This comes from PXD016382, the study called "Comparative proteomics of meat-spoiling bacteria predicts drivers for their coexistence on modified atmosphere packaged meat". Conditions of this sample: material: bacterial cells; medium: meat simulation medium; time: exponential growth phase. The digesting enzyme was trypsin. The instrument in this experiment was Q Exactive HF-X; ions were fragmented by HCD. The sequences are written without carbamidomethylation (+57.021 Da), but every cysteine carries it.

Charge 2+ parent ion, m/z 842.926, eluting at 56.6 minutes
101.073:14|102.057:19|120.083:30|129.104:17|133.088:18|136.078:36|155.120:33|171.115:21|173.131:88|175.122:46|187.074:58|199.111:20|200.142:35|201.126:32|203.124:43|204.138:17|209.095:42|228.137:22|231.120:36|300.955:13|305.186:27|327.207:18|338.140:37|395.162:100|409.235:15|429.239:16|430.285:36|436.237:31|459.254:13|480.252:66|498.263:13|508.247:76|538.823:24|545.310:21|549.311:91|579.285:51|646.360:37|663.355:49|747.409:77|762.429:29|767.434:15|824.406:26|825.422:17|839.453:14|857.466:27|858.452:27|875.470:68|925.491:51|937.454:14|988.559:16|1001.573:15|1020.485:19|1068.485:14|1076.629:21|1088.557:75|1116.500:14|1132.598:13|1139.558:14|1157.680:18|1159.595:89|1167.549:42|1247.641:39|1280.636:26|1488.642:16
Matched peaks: y2 +GK at 204.138 | y3 +T at 305.186 | y5 +PF at 549.311 | y6 +N at 663.355 | y7 +V at 762.429 | y8 +Y at 925.491 | y9 +Y at 1088.557 | y10 +A at 1159.595 | y1-H2O at 129.104 | b2-H2O at 209.095 | b3-H2O at 338.140 | b4-H2O at 395.162 | b5-H2O at 508.247 | b6-H2O at 579.285 | a1 at 102.057 | a2 at 199.111 | Imm-F at 120.083 | Imm-Y at 136.078
Top hit: EPEGLAYYVNPFTGK (very high)
Modified residues: none; Theoretical neutral mass: 1683.8144 Da; Explained intensity: 40%; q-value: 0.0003